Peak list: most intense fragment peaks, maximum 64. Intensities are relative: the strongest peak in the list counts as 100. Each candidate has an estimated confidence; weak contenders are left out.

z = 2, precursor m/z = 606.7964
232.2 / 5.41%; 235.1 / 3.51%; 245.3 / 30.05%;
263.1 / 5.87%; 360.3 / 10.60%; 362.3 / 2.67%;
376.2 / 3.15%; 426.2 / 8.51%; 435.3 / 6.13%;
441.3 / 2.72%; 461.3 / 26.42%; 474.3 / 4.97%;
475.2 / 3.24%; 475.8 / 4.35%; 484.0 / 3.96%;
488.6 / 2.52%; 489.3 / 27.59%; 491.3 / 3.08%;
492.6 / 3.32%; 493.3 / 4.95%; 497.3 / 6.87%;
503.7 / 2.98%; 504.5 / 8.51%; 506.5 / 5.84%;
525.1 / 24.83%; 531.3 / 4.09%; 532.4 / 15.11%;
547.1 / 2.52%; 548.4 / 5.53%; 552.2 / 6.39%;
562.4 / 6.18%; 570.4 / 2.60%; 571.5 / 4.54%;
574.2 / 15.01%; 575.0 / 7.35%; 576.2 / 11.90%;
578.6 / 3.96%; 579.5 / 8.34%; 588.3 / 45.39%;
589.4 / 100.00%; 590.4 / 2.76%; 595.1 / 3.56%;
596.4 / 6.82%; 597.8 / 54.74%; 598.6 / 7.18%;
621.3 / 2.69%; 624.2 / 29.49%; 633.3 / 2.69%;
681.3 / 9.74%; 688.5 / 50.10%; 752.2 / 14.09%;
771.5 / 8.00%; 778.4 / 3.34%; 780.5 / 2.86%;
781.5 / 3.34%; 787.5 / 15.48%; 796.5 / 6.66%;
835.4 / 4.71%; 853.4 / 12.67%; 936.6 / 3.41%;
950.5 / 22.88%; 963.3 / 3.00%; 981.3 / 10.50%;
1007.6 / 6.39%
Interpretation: MMYVVGATQGR, confident
Modifications: none; Formula: C51H85N15O15S2; Precursor mass error: -0.7 ppm; Matched intensity: 63%; Bonds covered: 8 of 10; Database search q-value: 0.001; Source protein: Orotidine 5'-phosphate decarboxylase (pyrF, Q8A012); Position in protein: 184-194; Protein's organism: Bacteroides thetaiotaomicron; Residues whose order the peaks leave open: G10-R11
Peak identities: 232.2 -> y2+, 235.1 -> a2+, 245.3 -> b2-H2O+, 263.1 -> b2+, 360.3 -> y3+, 426.2 -> b3+, 461.3 -> y4+, 497.3 -> a4+, 525.1 -> b4+, 532.4 -> y5+, 589.4 -> y6+, 590.4 -> y6+ iso1, 597.8 -> prec-H2O++, 624.2 -> b5+, 681.3 -> b6+, 688.5 -> y7+, 752.2 -> b7+, 787.5 -> y8+, 835.4 -> b8-H2O+, 853.4 -> b8+, 950.5 -> y9+, 981.3 -> b9+

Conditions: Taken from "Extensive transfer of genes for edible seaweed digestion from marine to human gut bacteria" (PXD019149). This one is from Bacteroides thetaiotaomicron. Bacteroides thetaiotaomicron strain 3731 was grown on seaweed-derived carrageenan or galactose as the sole carbon source, in triplicate. Soluble, secreted and membrane proteomes were enriched and analysed by LC-MS/MS to find proteins used in seaweed polysaccharide degradation. Sample conditions: strain: 3731. Digestion: trypsin. Tandem mass spectra were obtained on LTQ Orbitrap Classic. Expect fragment mass errors of up to 0.5 m/z.